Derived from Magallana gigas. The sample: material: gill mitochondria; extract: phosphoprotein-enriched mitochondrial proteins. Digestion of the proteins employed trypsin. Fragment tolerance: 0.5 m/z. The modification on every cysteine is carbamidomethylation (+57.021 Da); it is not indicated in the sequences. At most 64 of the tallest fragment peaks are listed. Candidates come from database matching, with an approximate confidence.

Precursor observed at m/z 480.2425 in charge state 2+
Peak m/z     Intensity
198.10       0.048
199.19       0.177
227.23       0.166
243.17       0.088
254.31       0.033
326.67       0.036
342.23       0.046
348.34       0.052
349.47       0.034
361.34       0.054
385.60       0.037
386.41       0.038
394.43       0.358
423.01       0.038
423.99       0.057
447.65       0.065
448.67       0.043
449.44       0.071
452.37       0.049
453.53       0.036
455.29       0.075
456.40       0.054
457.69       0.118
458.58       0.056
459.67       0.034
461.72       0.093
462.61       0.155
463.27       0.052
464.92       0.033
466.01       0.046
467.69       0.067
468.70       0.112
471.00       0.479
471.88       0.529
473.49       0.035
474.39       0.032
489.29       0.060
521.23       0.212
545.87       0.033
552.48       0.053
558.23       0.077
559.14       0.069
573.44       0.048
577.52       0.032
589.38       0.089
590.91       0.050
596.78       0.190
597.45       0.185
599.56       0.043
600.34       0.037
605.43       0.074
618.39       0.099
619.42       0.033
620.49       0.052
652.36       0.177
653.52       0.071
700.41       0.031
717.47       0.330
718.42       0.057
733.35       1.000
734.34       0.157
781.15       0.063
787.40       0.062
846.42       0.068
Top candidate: ILDEENAR (prob. 0.98)
PTMs: none
Matched intensity: 32%
Bond coverage: 4 of 7
Order not fixed by the main ion series: E5-R8
Labelled peaks:
ion	m/z
a2	199.19
b2	227.23
precursor-H2O(2+)	471.00
y4	489.29
y5	618.39
y5+i	619.42
y6	733.35
y6+i	734.34
y7	846.42